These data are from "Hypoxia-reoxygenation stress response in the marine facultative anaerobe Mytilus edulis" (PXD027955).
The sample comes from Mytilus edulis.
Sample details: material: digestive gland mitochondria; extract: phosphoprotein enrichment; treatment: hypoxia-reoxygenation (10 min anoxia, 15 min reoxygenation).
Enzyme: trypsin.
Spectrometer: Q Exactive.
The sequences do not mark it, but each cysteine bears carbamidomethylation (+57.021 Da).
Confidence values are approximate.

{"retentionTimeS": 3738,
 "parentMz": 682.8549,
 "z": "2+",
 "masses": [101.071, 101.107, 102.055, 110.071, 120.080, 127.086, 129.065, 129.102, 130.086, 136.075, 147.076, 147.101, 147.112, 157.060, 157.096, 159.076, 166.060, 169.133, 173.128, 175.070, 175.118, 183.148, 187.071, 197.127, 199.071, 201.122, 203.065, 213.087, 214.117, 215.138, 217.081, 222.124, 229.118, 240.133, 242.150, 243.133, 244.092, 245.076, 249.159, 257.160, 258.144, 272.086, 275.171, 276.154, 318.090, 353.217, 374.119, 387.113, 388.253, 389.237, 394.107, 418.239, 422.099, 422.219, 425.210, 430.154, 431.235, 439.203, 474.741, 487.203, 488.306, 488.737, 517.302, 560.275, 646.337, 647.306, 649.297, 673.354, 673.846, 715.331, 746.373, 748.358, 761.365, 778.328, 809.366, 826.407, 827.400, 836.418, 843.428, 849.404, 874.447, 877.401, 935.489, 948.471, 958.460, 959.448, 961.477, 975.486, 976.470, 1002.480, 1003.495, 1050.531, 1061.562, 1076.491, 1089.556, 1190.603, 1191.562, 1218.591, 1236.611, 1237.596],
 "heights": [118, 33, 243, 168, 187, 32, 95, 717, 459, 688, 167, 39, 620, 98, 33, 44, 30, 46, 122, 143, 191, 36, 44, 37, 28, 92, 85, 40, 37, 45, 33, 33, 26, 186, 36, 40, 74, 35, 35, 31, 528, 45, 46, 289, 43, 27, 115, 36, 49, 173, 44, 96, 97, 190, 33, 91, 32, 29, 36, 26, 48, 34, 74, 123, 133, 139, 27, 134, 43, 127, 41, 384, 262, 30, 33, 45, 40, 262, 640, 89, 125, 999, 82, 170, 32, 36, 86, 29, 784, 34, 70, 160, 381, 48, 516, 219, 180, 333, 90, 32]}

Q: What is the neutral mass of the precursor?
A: That works out to 1363.695 Da: (m/z − 1.00728) × 2.

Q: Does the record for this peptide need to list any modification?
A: No modification to report.

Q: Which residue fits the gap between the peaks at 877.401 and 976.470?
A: The difference is 99.069, which corresponds to valine (V), residue mass 99.068.

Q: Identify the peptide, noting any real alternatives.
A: VTFREDEVLEK
Probability correct: 99%

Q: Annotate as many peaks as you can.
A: [(101.11, "Imm-K"), (102.06, "Imm-E"), (120.08, "Imm-F"), (129.10, "y(1)-H2O"), (130.09, "y(1)-NH3"), (147.11, "y(1)"), (173.13, "a(2)"), (201.12, "b(2)"), (258.14, "y(2)-H2O"), (276.15, "y(2)"), (374.12, "int. EDE"), (389.24, "y(3)"), (439.20, "b(7)++"), (488.31, "y(4)"), (488.74, "b(8)++"), (673.85, "parent-H2O++"), (748.36, "b(6)"), (849.40, "a(7)"), (877.40, "b(7)"), (948.47, "a(8)"), (958.46, "b(8)-H2O"), (959.45, "b(8)-NH3"), (976.47, "b(8)"), (1061.56, "a(9)"), (1089.56, "b(9)"), (1190.60, "a(10)"), (1218.59, "b(10)")]

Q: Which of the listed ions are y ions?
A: y1, y2, y3 and y4.

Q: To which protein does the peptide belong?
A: NRCAM (MEDL_67310, A0A8S3VFB3), residues 1695 to 1705; the same sequence is also encoded elsewhere (other genes: 2).

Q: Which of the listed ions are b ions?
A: b2, b6, b7, b8, b9 and b10.